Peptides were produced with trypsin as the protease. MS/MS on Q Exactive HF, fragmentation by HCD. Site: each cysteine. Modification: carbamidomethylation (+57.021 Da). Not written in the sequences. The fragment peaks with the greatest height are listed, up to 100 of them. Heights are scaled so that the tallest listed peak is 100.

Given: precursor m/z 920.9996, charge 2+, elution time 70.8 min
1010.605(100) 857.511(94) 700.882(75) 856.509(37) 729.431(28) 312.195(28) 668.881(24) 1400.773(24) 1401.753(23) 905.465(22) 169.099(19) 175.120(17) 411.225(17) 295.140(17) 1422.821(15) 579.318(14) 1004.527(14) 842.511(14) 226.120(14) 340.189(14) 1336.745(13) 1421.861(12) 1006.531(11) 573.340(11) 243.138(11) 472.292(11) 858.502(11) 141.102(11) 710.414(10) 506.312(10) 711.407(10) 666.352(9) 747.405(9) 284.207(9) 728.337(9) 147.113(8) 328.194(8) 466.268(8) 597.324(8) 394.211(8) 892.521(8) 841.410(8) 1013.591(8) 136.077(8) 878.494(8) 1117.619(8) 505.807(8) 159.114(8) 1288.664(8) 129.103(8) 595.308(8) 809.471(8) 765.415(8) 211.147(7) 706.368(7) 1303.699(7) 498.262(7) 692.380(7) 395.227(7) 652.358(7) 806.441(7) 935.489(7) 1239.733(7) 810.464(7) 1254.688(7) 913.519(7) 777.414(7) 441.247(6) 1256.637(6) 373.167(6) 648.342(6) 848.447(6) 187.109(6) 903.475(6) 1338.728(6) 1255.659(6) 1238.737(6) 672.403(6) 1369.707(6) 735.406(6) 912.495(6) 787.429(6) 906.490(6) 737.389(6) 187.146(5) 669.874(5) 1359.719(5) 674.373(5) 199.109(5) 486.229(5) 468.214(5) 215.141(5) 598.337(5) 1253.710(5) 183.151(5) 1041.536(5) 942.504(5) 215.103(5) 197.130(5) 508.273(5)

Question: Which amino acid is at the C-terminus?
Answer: K, lysine.

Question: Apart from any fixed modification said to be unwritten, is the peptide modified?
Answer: Yes, it has formylation on the N-terminus and oxidation on M14.

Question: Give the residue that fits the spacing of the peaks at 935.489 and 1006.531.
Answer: Between the peaks lies a gap of 71.042, matching alanine (A), for which the residue mass is 71.037.

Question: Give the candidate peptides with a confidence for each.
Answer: [Formyl]-GLLEPPSLAEASLM[Oxidation]QLK (85%); something unlisted (15%)

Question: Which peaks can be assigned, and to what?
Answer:
147.11  y1
735.41  y6
806.44  y7
935.49  y8
1006.53  y9
1303.70  y12
652.36  y12(2+)
1400.77  y13
700.88  y13(2+)
765.42  y14(2+)
878.49  y16(2+)
199.11  b2
312.20  b3
906.49  b9
129.10  y1-H2O
595.31  y11-NH3(2+)
668.88  y13-CH4SO(2+)
692.38  y13-NH3(2+)
1288.66  b13-H2O
912.50  prec-NH3(2+)

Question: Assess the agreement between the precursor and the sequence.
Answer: We calculate m/z 920.9899, so the error is +10.6 ppm.